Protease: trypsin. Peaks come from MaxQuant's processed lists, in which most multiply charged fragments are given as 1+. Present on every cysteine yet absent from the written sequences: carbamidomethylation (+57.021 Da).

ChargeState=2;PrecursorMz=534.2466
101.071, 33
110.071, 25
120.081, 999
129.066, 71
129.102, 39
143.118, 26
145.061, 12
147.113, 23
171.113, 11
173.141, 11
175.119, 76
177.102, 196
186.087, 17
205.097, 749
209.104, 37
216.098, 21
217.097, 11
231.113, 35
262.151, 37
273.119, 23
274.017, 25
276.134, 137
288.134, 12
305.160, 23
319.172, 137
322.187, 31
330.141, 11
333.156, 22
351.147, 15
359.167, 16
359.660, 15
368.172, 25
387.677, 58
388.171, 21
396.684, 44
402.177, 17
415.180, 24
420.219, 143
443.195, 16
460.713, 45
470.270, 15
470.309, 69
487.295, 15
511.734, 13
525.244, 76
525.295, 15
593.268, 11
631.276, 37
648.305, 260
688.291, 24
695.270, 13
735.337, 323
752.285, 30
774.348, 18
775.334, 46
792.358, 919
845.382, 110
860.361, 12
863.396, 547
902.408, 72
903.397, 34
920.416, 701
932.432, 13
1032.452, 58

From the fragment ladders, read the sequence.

The 2+ precursor at m/z 534.2466 corresponds to a neutral mass of 1066.479 Da.

y ladder from the C-terminus, baseline water + proton = 19.018:
y1 175.119: +156.101 = R
y2 262.151: +87.032 = S
y3 319.172: +57.021 = G
y4 420.219: +101.047 = T
y6 648.305: +228.086 = a gap consistent with M + P, or N + N
y7 735.337: +87.032 = S
y8 792.358: +57.021 = G
y9 863.396: +71.038 = A
y10 920.416: +57.020 = G
From: last y ion; to: whole peptide (MH+); difference: 147.07 = F

b ladder, starting at 1.007 for a proton, read from the N-terminus:
b2 205.097: +204.090 = a gap consistent with F + G
b3 276.134: +71.037 = A
b4 333.156: +57.022 = G

What the steps support is FGAGS<gap 228.086>TGSR; they leave the rest open.

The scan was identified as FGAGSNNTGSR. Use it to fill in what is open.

Gap 228.086 -> NN (228.086)
Its calculated mass is 1066.479 Da, and the precursor gives 1066.479.

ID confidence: secure, 99%
Marked peaks:
mz,ion
101.071,int(GA-CO)
120.081,Imm-F
129.066,int(GA)
145.061,int(GS)
175.119,y1
177.102,a2
186.087,int(GAG)
205.097,b2
216.098,int(NT)
262.151,y2
273.119,int(NTG)
276.134,b3
305.160,a4
319.172,y3
330.141,int(NNT)
333.156,b4
359.167,y7-H2O 2+
359.660,y7-NH3 2+
368.172,y7 2+
387.677,y8-H2O 2+
388.171,y8-NH3 2+
396.684,y8 2+
402.177,b5-H2O
420.219,y4
460.713,y10 2+
525.244,parent-H2O 2+
631.276,y6-NH3
648.305,y6
735.337,y7
774.348,y8-H2O
775.334,y8-NH3
792.358,y8
845.382,y9-H2O
863.396,y9
902.408,y10-H2O
903.397,y10-NH3
920.416,y10